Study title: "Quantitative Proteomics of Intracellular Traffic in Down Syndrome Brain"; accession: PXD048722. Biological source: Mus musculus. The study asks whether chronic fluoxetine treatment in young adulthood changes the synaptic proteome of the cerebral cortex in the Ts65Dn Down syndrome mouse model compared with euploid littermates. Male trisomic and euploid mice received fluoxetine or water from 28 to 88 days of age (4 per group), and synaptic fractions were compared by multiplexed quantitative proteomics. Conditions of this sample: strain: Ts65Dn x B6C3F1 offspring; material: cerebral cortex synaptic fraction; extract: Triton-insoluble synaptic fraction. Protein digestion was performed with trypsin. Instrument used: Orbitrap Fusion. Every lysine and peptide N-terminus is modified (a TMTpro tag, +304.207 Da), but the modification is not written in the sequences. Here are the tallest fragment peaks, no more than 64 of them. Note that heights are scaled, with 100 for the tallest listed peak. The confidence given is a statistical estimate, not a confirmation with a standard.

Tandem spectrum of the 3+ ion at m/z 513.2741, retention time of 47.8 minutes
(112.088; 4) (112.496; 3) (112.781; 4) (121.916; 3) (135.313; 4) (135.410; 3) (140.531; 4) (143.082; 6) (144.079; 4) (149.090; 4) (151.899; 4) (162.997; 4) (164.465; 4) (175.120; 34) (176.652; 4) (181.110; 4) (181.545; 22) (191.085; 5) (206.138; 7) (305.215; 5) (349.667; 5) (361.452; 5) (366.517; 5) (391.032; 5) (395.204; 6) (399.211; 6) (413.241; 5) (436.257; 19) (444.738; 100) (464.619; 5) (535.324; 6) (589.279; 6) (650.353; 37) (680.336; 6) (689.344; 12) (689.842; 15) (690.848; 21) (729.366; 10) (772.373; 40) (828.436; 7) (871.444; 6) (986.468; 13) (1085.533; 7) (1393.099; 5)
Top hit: MVDVGGQRSER
Probability: 99%
Chemical formula: C56[13C]7H109N19[15N]2O21S | Theoretical neutral mass: 1536.8003 Da | Error: +0.1 ppm | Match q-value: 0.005
Peak annotations:
| m/z | ion |
|---|---|
| 112.088 | immonium R-NH3 |
| 175.120 | y1 |
| 305.215 | intact tag |
| 395.204 | y7 2+ |
| 399.211 | int(GGQR) |
| 436.257 | b1 |
| 444.738 | y8 2+ |
| 535.324 | b2 |
| 650.353 | b3 |
| 772.373 | y7-NH3 |
| 871.444 | y8-NH3 |
| 986.468 | y9-NH3 |
| 1085.533 | y10-NH3 |